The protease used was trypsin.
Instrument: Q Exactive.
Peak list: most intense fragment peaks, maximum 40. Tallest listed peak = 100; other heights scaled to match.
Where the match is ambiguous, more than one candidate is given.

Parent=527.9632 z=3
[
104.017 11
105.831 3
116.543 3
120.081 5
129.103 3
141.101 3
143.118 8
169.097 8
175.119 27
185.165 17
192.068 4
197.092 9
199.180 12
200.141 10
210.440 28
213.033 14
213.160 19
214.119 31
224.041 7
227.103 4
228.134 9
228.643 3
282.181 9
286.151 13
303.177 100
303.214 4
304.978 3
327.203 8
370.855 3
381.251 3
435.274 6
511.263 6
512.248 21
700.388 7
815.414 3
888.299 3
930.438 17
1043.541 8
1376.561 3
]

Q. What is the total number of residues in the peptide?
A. 13 residues in total.

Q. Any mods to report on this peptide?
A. No, none to report.

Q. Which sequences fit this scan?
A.
1. VNIVIIDDHQLFR	99%

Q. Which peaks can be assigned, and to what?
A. 175.119 y1, 435.274 y3, 700.388 y5, 815.414 y6, 930.438 y7, 1043.541 y8, 214.119 b2, 327.203 b3, 197.092 b2-NH3, 120.081 imm. F

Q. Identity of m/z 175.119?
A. The ion observed at m/z 175.119 is y1. It represents the last residue (R), charge 1+.

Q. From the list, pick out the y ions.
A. y1, y3, y5, y6, y7 and y8.

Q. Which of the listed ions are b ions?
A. b2 and b3.